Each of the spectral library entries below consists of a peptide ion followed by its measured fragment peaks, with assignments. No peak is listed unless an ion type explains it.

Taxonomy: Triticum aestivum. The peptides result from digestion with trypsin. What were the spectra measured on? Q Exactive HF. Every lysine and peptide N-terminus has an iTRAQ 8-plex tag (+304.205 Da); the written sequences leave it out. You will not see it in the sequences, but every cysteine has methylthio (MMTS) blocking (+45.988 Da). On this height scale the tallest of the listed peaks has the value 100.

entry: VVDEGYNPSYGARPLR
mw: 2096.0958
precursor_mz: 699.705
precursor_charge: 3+
peak_list:
  136.0752: 83  # immonium Y
  175.1185: 72  # y1
  302.0977: 13  # DEG internal
  305.2102: 18  # intact tag
  376.2828: 16  # a1
  385.2549: 39  # y3
  404.2775: 98  # b1
  500.2720: 16  # y9-NH3^2
  503.3454: 23  # b2
  508.7845: 37  # y9^2
  618.3724: 54  # b3
  652.3873: 33  # y6-NH3
  675.8477: 42  # y12^2
  731.3647: 16  # y13-H2O^2
  740.3691: 86  # y13^2
  797.8823: 24  # y14^2
  804.4358: 41  # b5
  815.4509: 25  # y7-NH3
  847.4169: 65  # y15^2
  896.9500: 100  # b14-NH3^2
  902.4811: 24  # y8-NH3
  967.4984: 23  # b6
  999.5341: 59  # y9-NH3
  1016.5617: 24  # y9
  1081.5393: 21  # b7
  1113.5778: 18  # y10-NH3
Reliability: secure, 99%

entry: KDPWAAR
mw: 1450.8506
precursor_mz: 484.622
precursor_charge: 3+
peak_list:
  158.0916: 8  # y1-NH3
  159.1032: 9  # y3^2
  175.1184: 24  # y1
  355.1757: 7  # PWA internal
  369.2560: 58  # b1^2
  426.7697: 62  # b2^2
  600.3235: 100  # y5
Reliability: probable, 90%

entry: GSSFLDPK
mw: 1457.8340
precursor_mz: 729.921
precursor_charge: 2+
peak_list:
  305.2082: 9  # intact tag
  362.2287: 12  # b1
  421.2657: 4  # a2
  449.2611: 5  # b2
  451.3138: 12  # y1
  518.2826: 4  # b3-H2O
  536.2938: 7  # b3
  548.3655: 100  # y2
  655.3666: 10  # a4
  665.3505: 5  # b4-H2O
  683.3610: 14  # b4
  768.4464: 4  # a5
  796.4433: 12  # b5
  893.4606: 4  # b6-H2O
  911.4711: 84  # b6
Reliability: secure, 99%

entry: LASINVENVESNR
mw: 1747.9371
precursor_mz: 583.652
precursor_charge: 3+
peak_list:
  102.0549: 13  # immonium E
  158.0920: 10  # y1-NH3
  173.1280: 13  # SI-CO internal
  175.1185: 34  # y1
  186.1233: 34  # NV-CO internal
  201.1229: 12  # SI internal
  214.1181: 15  # NV internal
  228.1337: 13  # IN internal
  229.1179: 11  # VE internal
  272.1346: 11  # y2-NH3
  305.2097: 15  # intact tag
  343.1607: 14  # NVE internal
  359.1662: 9  # y3-NH3
  376.1931: 46  # y3
  390.2989: 9  # a1
  418.2929: 75  # b1
  487.2249: 12  # y4-H2O
  489.3300: 62  # b2
  505.2354: 65  # y4
  548.3672: 11  # a3
  558.3512: 77  # b3-H2O
  576.3618: 94  # b3
  604.3038: 33  # y5
  671.4353: 22  # b4-H2O
  689.4450: 31  # b4
  701.3196: 21  # y6-NH3
  718.3459: 80  # y6
  803.4882: 100  # b5
  829.3785: 17  # y7-H2O
  830.3664: 19  # y7-NH3
  847.3883: 79  # y7
  902.5562: 13  # b6
  946.4550: 23  # y8
  1043.4720: 10  # y9-NH3
  1060.4979: 24  # y9
Reliability: secure, 99%

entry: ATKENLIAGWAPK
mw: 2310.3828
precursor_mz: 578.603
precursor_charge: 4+
peak_list:
  159.0912: 88  # immonium W
  274.6875: 78  # y2^2
  305.2082: 20  # intact tag
  376.2456: 16  # b1
  451.3144: 61  # y1
  548.3670: 100  # y2
  576.8398: 64  # b5^2
  633.3842: 94  # b6^2
  689.9218: 27  # b7^2
  725.4422: 29  # b8^2
  753.9543: 41  # b9^2
Reliability: secure, 99%